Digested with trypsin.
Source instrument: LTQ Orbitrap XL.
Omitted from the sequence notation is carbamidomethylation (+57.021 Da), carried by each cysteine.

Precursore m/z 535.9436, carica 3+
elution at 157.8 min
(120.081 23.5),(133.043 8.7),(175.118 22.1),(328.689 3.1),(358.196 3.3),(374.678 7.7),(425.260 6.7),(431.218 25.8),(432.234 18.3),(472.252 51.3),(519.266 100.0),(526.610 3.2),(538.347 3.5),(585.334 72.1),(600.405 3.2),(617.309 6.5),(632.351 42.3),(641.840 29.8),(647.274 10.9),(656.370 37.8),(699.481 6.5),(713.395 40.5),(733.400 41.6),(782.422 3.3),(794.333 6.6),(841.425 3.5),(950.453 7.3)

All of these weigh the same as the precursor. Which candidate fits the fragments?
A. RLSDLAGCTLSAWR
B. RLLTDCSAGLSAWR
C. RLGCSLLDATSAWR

The answer is RLSDLAGCTLSAWR, option A. Ion types: b and y; matched: 11 for A, 4 for B and 3 for C.

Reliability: very high
What each peak is: 133.043 immonium C(cam) | 175.118 y1 | 328.689 b6++ | 358.196 y6-H2O++ | 432.234 y3 | 472.252 b4 | 519.266 y4 | 585.334 b5 | 632.351 y5 | 656.370 b6 | 713.395 b7 | 733.400 y6 | 950.453 y8